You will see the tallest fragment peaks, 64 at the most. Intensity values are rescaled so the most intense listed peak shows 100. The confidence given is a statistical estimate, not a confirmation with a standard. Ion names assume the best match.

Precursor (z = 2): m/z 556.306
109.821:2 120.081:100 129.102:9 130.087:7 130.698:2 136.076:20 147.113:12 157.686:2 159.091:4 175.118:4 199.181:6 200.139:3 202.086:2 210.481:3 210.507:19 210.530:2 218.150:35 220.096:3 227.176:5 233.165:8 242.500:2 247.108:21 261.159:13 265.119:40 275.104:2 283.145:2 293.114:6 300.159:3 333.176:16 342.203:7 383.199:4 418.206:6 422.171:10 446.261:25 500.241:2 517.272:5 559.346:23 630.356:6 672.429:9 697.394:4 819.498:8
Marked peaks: 147.113 -> y1 +K, 218.150 -> y2 +A, 333.176 -> y3 +D, 446.261 -> y4 +L, 559.346 -> y5 +I, 672.429 -> y6 +L, 819.498 -> y7 +F, 293.114 -> b2 +EY, 129.102 -> y1-H2O, 130.087 -> y1-NH3, 200.139 -> y2-H2O, 275.104 -> b2-H2O, 422.171 -> b3-H2O, 265.119 -> a2, 199.181 -> internal LI-CO, 227.176 -> internal LI, 233.165 -> internal FL-CO, 261.159 -> internal FL, 342.203 -> internal ILD, 120.081 -> Imm-F, 136.076 -> Imm-Y
Rank 1: EYFLILDAK - 99%
PTMs: none | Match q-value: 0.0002 | Protein: Type II restriction enzyme BsuMI component YdjA (ydjA, O34303) | Taxon: Bacillus subtilis | Measured neutral mass: 1110.597 Da

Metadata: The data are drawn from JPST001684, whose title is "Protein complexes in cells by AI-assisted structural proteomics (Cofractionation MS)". Source species: Bacillus subtilis subsp. subtilis str. 168. The sample: strain: 168. The proteins underwent trypsin digestion. Mass spectrometer: Q Exactive.